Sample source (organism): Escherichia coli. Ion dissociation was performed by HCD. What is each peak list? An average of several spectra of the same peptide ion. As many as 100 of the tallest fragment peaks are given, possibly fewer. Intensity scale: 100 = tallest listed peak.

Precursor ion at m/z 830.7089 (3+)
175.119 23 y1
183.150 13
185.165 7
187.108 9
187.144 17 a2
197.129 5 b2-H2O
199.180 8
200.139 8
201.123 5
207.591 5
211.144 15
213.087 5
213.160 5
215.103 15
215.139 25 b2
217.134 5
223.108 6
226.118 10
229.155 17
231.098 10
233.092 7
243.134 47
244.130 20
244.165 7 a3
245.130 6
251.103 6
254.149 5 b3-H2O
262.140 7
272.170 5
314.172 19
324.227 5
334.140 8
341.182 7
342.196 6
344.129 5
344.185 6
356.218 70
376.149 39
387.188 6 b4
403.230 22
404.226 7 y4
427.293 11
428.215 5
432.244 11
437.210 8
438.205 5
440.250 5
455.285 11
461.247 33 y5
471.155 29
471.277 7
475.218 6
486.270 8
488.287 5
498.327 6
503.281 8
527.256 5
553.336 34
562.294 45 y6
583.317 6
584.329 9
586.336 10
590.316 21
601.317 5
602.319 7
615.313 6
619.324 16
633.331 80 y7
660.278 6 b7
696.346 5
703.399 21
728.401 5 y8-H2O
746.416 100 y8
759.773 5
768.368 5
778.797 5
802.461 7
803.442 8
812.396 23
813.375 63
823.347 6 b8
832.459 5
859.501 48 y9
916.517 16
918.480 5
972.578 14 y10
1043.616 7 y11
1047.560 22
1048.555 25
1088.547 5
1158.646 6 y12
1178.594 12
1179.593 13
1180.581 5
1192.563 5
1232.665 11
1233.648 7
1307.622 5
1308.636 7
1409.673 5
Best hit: LTGDSGEYTC(gsh)DALIIATGASAR
How sure: very high, 99%
Modifications: glutathionylation on C10 | Molecular formula: C101H164N28O41S2 | Calculated mass: 2489.1050 Da | Matched intensity: 32%